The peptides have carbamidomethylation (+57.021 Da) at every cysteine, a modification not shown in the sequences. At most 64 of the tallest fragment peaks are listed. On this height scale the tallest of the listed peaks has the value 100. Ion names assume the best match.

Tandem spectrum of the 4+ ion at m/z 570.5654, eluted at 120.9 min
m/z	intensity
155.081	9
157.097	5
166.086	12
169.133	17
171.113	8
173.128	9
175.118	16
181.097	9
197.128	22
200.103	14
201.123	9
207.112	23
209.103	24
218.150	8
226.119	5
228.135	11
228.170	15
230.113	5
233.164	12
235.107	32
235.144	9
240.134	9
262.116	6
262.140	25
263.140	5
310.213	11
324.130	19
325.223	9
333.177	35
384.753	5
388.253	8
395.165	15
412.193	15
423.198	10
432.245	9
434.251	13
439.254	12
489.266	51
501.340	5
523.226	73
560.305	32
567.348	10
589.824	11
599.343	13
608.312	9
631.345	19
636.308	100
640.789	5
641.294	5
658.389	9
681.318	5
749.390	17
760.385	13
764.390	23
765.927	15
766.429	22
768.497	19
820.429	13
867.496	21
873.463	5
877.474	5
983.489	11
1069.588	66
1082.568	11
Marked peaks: 262.140 = y2; 333.177 = y3; 432.245 = y4; 489.266 = y5; 560.305 = y6; 631.345 = y7; 760.385 = y8; 873.463 = y9; 1069.588 = y11; 599.343 = y12^2; 765.927 = y15^2; 209.103 = b2; 324.130 = b3; 395.165 = b4; 523.226 = b5; 262.116 = b5^2; 636.308 = b6; 749.390 = b7; 820.429 = b8; 983.489 = b9; 1082.568 = b10; 608.312 = a6; 157.097 = GV internal; 169.133 = PV-CO internal; 171.113 = VA internal; 197.128 = PV internal; 200.103 = AQ internal; 207.112 = AY-CO internal; 228.135 = AGV internal; 228.170 = VK internal; 235.107 = AY internal; 235.144 = YV-CO internal; 263.140 = YV internal; 310.213 = PVL internal; 325.223 = VKP internal; 439.254 = PVLE internal; 766.429 = y15^2+i
Match: AHDAQLIAYVKPVLEAAGVADK - 99%
Modified residues: none | Chemical formula: C103H167N27O31 | Error: +0.2 ppm | Share of listed intensity explained: 75% | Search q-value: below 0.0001 | Protein match: Isocitrate dehydrogenase [NADP] (icd, Q5LKR6) | Organism: Ruegeria pomeroyi | Order taken from the database: A1-H2, P12-V13, D21-K22

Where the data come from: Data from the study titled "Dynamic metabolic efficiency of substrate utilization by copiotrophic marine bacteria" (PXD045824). Species listed for the study: Alteromonas macleodii and Ruegeria pomeroyi DSS-3. Sample conditions: strain: DSS-3; material: cells; medium: acetate. Protein digestion was performed with trypsin. Analysis was carried out on Orbitrap Fusion.